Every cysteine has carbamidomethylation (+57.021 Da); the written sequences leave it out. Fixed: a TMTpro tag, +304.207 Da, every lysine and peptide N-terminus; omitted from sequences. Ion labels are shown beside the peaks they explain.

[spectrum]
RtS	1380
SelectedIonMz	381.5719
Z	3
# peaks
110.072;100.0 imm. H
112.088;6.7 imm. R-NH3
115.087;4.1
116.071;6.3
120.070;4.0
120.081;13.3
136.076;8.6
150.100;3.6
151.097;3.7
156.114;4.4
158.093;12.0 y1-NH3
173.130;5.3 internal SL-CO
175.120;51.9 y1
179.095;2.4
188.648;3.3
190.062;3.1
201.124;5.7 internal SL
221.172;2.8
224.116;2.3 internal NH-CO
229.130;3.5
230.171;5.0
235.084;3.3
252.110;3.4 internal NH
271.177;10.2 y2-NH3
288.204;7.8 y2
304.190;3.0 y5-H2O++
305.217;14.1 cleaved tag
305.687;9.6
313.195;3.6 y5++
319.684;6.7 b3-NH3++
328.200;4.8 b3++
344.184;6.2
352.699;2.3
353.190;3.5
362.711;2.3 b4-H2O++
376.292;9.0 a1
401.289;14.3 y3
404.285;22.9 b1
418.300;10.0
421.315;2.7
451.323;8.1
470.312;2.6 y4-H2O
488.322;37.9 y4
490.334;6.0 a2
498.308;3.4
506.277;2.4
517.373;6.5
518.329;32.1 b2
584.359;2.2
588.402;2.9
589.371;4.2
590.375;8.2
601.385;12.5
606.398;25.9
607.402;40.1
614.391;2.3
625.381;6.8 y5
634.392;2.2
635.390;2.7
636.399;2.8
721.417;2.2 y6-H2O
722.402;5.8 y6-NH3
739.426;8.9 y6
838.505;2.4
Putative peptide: VNHSLLR (confidence 99%)
Modified residues: only the fixed ones
Molecular formula: C44[13C]7H88N14[15N]2O13
Calculated monoisotopic mass: 1141.6892 Da
Error: +4.1 ppm
Bond coverage: 6 of 6
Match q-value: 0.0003
Protein match: Protein phosphatase 1 regulatory subunit 37 (Ppp1r37, Q8BKR5)
Precursor neutral mass: 1141.694 Da
Order not fixed by the main ion series: none

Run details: Organism(s): Mus musculus. Recorded for this sample: material: medial prefrontal cortex. Protease for the digest: trypsin. The data come from Orbitrap Fusion Lumos.